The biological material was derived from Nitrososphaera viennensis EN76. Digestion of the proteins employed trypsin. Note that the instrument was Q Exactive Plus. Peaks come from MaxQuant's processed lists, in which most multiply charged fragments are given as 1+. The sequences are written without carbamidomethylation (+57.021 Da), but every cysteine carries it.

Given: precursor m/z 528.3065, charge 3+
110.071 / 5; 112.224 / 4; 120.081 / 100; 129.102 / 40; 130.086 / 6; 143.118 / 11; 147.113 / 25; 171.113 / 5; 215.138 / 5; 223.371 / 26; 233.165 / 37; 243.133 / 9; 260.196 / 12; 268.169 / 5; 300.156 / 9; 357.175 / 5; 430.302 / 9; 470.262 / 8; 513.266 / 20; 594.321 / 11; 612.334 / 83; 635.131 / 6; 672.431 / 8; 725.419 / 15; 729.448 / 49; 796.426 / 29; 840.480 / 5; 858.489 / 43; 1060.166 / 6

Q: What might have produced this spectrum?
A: KSEPAVIEGLEGILK [firm, 99%]

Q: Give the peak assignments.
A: 612.334: b6; 729.448: y7; 858.489: y8; 129.102: y1-H2O; 147.113: y1; 513.266: b5; 725.419: b7; 260.196: y2; 594.321: b6-H2O; 143.118: int AV-CO; 430.302: y4; 243.133: int IE; 300.156: int IEG; 672.431: y6; 130.086: y1-NH3; 840.480: y8-H2O; 357.175: int GLEG; 171.113: int AV; 215.138: int IE-CO

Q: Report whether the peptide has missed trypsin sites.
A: Missed after K1; count 1.

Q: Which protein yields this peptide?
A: Protein GrpE (grpE, A0A060HU74), residues 93 to 107.

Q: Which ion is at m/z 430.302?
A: You are looking at y4 at m/z 430.302, which corresponds to the last 4 residues (GILK), charge 1+.